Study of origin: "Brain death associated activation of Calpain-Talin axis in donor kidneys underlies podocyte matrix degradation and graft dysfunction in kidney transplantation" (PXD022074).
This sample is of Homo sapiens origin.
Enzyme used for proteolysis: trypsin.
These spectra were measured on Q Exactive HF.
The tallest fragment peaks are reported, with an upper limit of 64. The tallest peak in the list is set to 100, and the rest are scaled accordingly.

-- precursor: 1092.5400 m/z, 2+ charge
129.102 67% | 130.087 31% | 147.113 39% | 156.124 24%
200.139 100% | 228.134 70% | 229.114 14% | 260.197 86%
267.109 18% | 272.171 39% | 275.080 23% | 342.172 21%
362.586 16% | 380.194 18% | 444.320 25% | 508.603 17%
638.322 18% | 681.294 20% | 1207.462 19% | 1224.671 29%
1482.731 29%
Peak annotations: 147.113 is y1 +K, 260.197 is y2 +L, 444.320 is y4 +AI, 1224.671 is y10, 228.134 is b2 +NI, 129.102 is y1-H2O, 130.087 is y1-NH3, 200.139 is a2, 275.080 is internal-NC(cam)
First choice: NINC(cam)SIEESFQRFDAILK
Reliability: good
PTMs: carbamidomethylation on C4
Molecular formula: C95H150N26O31S
Calculated mass: 2183.0681 Da
Intensity explained: 65%
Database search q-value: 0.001
Protein's organism: Homo sapiens
Measured neutral mass: 2183.065 Da
Residues the ladder does not order: N1-I2, N3-E8, S9-D14, A15-I16